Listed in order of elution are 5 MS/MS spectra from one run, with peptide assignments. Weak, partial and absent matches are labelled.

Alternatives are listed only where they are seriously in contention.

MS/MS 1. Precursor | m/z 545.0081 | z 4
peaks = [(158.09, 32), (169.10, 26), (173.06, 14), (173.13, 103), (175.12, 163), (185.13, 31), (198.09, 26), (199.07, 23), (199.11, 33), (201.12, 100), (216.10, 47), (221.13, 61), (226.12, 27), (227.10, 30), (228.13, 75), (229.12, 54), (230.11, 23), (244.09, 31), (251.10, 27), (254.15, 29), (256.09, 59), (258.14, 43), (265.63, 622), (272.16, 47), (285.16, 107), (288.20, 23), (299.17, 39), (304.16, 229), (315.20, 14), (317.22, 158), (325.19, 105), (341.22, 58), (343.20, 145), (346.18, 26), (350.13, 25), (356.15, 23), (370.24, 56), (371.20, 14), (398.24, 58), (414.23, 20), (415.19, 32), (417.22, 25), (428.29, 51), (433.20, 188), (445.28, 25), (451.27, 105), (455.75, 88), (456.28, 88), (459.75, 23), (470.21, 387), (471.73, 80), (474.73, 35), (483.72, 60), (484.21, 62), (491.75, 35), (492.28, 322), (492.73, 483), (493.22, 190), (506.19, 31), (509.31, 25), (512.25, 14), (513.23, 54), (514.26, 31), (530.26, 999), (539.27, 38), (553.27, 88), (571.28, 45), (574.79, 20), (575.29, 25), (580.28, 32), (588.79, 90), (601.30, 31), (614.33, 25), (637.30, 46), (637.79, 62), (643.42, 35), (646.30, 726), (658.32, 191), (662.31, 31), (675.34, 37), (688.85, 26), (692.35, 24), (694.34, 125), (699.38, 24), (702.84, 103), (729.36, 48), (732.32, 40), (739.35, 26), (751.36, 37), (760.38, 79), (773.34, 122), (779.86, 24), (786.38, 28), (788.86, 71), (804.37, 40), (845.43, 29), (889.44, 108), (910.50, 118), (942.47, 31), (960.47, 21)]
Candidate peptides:
- (+57.02)-KGQAEKQDYADIDGAPEER (leaning, 65%)
- K(+57.02)GQAEKQDYADIDGAPEER (doubtful, 10%)
- anything else (doubtful, 25%)
The fragments leave the site open.
Labelled peaks (first sequence): 158.09 [y1-NH3] | 169.10 [int AP] | 173.06 [int DG] | 175.12 [y1] | 199.11 [int PE-CO] | 201.12 [int DI-CO] | 216.10 [int QD-CO] | 226.12 [b2-NH3] | 227.10 [int PE] | 229.12 [int DI] | 244.09 [int QD] | 258.14 [int EK] | 265.63 [y4++] | 304.16 [y2] | 350.13 [int DYA] | 356.15 [int PEE] | 371.20 [b3] | 414.23 [b7++] | 415.19 [y3-H2O] | 433.20 [y3] | 471.73 [b8++] | 512.25 [y4-H2O] | 513.23 [y4-NH3] | 530.26 [y4] | 553.27 [b9++] | 571.28 [b5] | 580.28 [b10-NH3++] | 588.79 [b10++] | 601.30 [y5] | 637.30 [b11-H2O++] | 637.79 [b11-NH3++] | 646.30 [b11++] | 658.32 [y6] | 699.38 [b6] | 702.84 [b12++] | 773.34 [y7] | 779.86 [b14-H2O++] | 788.86 [b14++]

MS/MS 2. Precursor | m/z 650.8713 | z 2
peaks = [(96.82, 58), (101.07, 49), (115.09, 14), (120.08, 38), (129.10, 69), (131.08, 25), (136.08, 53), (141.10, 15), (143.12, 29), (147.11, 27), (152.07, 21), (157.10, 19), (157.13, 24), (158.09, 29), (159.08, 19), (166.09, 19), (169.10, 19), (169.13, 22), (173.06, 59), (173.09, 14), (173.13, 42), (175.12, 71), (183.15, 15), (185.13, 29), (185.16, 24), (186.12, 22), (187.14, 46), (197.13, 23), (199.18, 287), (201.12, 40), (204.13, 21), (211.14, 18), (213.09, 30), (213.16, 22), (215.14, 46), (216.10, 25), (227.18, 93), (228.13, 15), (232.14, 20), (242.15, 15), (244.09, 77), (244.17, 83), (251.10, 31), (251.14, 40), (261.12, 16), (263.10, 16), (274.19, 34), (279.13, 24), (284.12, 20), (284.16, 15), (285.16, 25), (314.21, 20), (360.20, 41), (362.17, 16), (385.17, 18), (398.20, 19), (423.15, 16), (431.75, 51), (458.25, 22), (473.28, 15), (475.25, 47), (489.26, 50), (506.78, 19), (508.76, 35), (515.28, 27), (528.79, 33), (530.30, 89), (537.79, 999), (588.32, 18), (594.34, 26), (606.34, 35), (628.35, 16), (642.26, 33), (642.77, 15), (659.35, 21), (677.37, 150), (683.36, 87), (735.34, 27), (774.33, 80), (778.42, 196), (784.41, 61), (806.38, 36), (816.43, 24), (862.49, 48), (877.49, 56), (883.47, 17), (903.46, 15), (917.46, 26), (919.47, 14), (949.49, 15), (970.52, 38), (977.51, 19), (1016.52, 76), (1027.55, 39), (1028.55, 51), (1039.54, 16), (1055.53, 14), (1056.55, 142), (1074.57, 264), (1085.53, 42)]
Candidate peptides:
- LIPDK(+57.02)ANLGFR (leaning, 75%)
- anything else (doubtful, 25%)
Labelled peaks: 120.08 [imm(F)] | 158.09 [y1-NH3] | 175.12 [y1] | 183.15 [int IP-CO] | 199.18 [a2] | 211.14 [int IP] | 213.09 [int PD] | 227.18 [b2] | 228.13 [int NL] | 285.16 [int NLG] | 398.20 [int PDK(+57.02)] | 431.75 [y7++] | 489.26 [y8++] | 528.79 [y9-H2O++] | 537.79 [y9++] | 677.37 [y6] | 862.49 [y7] | 977.51 [y8] | 1074.57 [y9]

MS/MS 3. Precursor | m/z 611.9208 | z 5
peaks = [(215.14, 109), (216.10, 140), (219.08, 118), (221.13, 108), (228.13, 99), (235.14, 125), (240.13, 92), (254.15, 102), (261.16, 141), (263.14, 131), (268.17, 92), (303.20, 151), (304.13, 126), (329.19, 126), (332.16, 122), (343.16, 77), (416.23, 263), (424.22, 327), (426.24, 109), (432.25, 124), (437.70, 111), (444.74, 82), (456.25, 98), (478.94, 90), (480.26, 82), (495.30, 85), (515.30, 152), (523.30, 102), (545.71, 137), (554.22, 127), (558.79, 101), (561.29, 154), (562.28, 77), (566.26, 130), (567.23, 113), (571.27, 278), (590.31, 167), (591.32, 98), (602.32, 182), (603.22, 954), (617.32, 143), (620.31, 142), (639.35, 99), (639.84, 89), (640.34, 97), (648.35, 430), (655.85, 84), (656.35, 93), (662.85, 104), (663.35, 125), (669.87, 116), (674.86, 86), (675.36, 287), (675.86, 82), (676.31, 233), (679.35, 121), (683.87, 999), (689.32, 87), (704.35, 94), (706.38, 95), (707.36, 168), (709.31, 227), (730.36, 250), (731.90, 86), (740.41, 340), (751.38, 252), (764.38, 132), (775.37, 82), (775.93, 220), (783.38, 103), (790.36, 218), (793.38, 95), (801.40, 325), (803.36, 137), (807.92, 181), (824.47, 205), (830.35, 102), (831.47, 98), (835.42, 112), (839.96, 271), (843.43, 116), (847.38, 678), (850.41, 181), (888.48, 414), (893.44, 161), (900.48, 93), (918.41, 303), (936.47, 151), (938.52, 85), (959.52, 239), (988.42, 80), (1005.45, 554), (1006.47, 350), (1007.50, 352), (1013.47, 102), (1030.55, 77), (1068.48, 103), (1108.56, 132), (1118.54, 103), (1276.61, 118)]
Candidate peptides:
- IKEQAKPIADSNAIAQVGTISAGNDEEVGK isolated at M+2 (confident, 99%)
Labelled peaks: 216.10 [int SAG] | 303.20 [y3] | 432.25 [y4] | 456.25 [b13+++] | 561.29 [y5] | 591.32 [b11++] | 639.35 [b12-H2O++] | 639.84 [b12-NH3++] | 640.34 [b12-NH3++ 13C] | 648.35 [b12++] | 674.86 [b13-H2O++] | 675.36 [b13-NH3++] | 676.31 [y6] | 683.87 [b13++] | 731.90 [b14-NH3++] | 740.41 [b14++] | 775.93 [b15++] | 790.36 [y7] | 830.35 [y8-NH3] | 835.42 [y17-H2O++] | 839.96 [b16++] | 847.38 [y8] | 918.41 [y9] | 959.52 [b19-H2O++] | 988.42 [y10-NH3] | 1005.45 [y10] | 1118.54 [y11] | 1276.61 [y13]

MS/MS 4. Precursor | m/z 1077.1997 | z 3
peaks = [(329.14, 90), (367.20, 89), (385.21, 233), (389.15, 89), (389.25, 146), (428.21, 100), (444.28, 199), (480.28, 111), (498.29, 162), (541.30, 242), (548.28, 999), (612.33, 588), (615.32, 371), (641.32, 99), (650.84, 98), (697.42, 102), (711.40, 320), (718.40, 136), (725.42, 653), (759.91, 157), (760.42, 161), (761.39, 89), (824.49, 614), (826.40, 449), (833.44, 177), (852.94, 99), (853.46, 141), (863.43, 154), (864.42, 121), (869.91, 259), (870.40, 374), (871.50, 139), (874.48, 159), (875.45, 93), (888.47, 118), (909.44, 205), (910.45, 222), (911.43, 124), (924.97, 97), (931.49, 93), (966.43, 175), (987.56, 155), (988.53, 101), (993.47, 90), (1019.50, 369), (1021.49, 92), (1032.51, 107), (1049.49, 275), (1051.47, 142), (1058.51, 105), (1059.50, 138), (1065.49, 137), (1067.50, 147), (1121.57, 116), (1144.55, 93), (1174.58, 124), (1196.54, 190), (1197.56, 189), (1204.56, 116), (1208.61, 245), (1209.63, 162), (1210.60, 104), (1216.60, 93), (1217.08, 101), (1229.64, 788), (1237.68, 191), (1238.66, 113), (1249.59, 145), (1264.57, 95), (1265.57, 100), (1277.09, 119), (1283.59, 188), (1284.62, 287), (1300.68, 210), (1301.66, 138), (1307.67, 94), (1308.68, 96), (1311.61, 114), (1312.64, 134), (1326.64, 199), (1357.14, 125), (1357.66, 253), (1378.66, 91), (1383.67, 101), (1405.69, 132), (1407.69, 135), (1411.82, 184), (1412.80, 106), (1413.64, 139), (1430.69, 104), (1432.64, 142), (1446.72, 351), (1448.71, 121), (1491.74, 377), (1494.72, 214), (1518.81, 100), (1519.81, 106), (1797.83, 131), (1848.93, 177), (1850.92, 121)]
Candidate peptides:
- VTTTIGYGSP(+15.99)NKGDTAGVHGAPLGEDETVLTR (doubtful, 30%)
- anything else (leaning, 70%)
Labelled peaks: 385.21 [b4-H2O] | 389.25 [y3] | 498.29 [b5-H2O] | 615.32 [y11++] | 650.84 [y12++] | 718.40 [y6] | 833.44 [y7] | 852.94 [y17-NH3++] | 993.47 [b10] | 1019.50 [y9] | 1210.60 [y24-NH3++] | 1229.64 [y11] | 1300.68 [y12] | 1357.66 [y27++] | 1405.69 [y28-NH3++] | 1407.69 [b14]

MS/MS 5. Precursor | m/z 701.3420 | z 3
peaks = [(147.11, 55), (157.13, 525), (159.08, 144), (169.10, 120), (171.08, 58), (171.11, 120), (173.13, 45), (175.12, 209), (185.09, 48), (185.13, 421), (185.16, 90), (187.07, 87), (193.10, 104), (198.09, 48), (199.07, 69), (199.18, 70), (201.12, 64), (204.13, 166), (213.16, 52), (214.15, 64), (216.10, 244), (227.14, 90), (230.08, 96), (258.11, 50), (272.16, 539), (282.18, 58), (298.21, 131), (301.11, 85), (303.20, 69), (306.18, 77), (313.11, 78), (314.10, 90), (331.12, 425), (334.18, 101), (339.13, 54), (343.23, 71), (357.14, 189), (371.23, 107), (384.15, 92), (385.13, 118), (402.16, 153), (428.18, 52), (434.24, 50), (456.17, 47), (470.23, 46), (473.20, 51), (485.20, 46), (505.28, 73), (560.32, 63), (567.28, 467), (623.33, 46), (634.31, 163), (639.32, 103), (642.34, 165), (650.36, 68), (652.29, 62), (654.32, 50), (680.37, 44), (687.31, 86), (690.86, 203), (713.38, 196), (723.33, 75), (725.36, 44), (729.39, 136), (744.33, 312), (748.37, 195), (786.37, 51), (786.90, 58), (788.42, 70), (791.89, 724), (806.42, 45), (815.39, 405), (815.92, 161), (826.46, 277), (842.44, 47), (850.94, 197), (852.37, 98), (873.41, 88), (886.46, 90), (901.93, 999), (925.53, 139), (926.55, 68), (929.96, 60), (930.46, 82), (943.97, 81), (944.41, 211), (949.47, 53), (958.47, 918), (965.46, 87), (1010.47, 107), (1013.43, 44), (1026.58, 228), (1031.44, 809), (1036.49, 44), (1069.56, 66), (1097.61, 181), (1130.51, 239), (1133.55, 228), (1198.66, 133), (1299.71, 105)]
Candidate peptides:
- TNDAAGDGTTTATVLAHAMVK(+57.02) (leaning, 70%)
- TNDAAGDGTTTATVLAHAM(+57.02)VK (doubtful, 5%)
- anything else (doubtful, 25%)
The fragments leave the site open.
Labelled peaks (first sequence): 198.09 [b2-H2O] | 199.07 [b2-NH3] | 204.13 [y1] | 216.10 [b2] | 230.08 [int GDG] | 258.11 [int DAA] | 272.16 [int ATV] | 301.11 [int NDA] | 303.20 [y2] | 313.11 [b3-H2O] | 314.10 [b3-NH3] | 331.12 [b3] | 384.15 [b4-H2O] | 385.13 [b4-NH3] | 402.16 [b4] | 434.24 [y3] | 456.17 [b5-NH3] | 473.20 [b5] | 505.28 [y4] | 642.34 [y5] | 650.36 [y12++] | 713.38 [y6] | 729.39 [y14++] | 786.90 [y15++] | 806.42 [y16-H2O++] | 826.46 [y7] | 850.94 [y17++] | 886.46 [y18++] | 925.53 [y8] | 943.97 [y19++] | 1026.58 [y9] | 1097.61 [y10] | 1198.66 [y11] | 1299.71 [y12]

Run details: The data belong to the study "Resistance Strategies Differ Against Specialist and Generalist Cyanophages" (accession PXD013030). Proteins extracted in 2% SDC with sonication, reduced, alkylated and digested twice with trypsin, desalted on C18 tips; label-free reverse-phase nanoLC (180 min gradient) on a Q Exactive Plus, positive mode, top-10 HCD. Sample conditions: organism: Synechococcus; treatment: uninfected. Enzyme used for proteolysis: trypsin. Precursor fragmentation: HCD.